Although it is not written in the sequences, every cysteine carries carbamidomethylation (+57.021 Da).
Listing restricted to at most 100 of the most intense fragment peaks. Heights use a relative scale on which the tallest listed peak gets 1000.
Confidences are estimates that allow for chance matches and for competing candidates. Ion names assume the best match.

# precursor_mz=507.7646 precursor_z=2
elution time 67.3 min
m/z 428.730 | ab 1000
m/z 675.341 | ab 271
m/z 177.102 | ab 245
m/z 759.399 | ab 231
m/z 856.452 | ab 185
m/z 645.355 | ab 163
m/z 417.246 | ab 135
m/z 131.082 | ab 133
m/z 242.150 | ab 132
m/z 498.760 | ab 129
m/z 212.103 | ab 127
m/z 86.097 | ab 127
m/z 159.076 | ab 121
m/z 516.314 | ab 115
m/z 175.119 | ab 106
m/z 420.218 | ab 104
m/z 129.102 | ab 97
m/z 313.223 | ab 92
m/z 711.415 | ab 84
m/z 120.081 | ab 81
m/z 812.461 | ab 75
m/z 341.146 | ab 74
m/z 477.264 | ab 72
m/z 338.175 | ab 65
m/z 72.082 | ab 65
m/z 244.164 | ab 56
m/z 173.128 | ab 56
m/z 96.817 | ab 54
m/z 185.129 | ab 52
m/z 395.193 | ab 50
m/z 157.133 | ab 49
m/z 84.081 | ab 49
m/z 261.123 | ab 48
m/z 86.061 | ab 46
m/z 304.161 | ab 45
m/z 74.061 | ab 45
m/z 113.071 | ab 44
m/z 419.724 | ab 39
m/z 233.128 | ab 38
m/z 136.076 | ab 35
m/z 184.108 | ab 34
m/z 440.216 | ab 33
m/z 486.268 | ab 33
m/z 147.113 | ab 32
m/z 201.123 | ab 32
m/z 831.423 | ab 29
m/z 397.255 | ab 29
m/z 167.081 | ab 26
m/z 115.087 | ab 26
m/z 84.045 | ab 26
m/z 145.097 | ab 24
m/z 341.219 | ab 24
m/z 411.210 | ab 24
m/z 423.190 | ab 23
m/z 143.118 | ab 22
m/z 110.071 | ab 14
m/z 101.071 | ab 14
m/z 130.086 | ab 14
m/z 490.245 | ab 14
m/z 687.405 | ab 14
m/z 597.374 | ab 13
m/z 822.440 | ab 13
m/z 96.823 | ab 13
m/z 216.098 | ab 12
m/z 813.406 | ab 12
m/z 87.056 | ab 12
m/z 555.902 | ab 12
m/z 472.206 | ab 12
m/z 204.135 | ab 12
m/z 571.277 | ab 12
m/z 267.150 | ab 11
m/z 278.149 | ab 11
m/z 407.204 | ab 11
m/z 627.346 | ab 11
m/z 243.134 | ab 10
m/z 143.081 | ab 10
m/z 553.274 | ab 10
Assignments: 72.082 -> imm V; 74.061 -> imm T; 84.045 -> imm E-H2O; 86.097 -> imm L/I; 87.056 -> imm N; 131.082 -> a2; 159.076 -> b2; 175.119 -> y1; 184.108 -> internal-PN-CO; 212.103 -> internal-PN; 243.134 -> internal-LE; 304.161 -> y2; 341.146 -> internal-PNE; 417.246 -> y3; 419.724 -> y7-H2O^2+; 420.218 -> y7-NH3^2+; 428.730 -> y7^2+; 440.216 -> internal-PNEV; 498.760 -> precursor-H2O^2+; 516.314 -> y4; 627.346 -> y5-H2O; 645.355 -> y5; 759.399 -> y6; 856.452 -> y7
Peptide matches:
1) GTPNEVLER (secure)
Precursor error: +0.5 ppm; Explained intensity: 57%; Backbone bonds with an ion: 7 of 8; Observed mass: 1013.515 Da; Order not shown by the fragments: G1-T2

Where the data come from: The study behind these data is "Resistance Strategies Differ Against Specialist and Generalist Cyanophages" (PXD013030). Recorded for this sample: organism: Synechococcus; treatment: uninfected. The protease here was trypsin. Fragmentation was carried out by HCD, with Q Exactive as the instrument.